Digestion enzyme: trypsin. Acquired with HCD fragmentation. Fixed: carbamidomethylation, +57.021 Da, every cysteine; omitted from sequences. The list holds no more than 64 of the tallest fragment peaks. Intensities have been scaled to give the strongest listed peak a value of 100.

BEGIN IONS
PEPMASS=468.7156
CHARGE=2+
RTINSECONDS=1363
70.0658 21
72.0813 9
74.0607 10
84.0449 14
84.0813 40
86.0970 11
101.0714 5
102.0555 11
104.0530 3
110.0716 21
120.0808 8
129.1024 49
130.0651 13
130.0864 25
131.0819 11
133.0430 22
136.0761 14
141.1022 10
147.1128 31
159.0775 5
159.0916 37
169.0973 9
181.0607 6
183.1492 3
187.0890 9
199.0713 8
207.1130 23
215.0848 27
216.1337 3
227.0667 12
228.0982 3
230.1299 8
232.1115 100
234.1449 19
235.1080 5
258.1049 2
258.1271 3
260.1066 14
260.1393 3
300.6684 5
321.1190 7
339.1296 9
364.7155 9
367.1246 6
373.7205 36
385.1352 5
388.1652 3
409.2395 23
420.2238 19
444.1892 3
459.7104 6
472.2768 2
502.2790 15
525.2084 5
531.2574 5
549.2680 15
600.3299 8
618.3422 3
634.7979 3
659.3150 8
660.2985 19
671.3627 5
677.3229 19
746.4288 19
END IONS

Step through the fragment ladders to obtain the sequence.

Neutral precursor mass: 935.417 Da, from m/z 468.7156 at charge 2+.

Beginning at water plus a proton (19.018), read the y ions from the C-terminus:
y1 147.1128: +128.0950 = K
y2 234.1449: +87.0321 = S
y3 420.2238: +186.0789 = W
y4 549.2680: +129.0442 = E
y5 677.3229: +128.0549 = Q
Taking the last y ion from MH+ leaves 259.10 = possibly C(+57.02) + V, or M + Q (order not shown)

b ladder, starting at 1.007 for a proton, read from the N-terminus:
b2 260.1066: +259.0993 = possibly C(+57.02) + V, or M + Q (order not shown)
b3 388.1652: +128.0586 = Q

Combined: <259.0993>QEWSK. These steps give only the mass of each gap.

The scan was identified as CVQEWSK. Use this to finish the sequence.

Gap 259.0993 -> C[Carbamidomethyl]V (259.099)
Total: 935.417 Da calculated, 935.417 Da from the precursor.

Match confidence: 99%
Fragment matches:
  147.1128 y1 +K
  234.1449 y2 +S
  420.2238 y3 +W
  549.2680 y4 +E
  677.3229 y5 +Q
  260.1066 b2 +CV
  388.1652 b3 +Q
  129.1024 y1-H2O
  130.0864 y1-NH3
  216.1337 y2-H2O
  531.2574 y4-H2O
  659.3150 y5-H2O
  660.2985 y5-NH3
  133.0430 a1
  232.1115 a2
  459.7104 precursor-H2O 2+
  444.1892 int. QEW
  72.0813 immonium V
  84.0449 immonium E-H2O
  84.0813 immonium K-NH3
  101.0714 immonium Q
  102.0555 immonium E
  159.0916 immonium W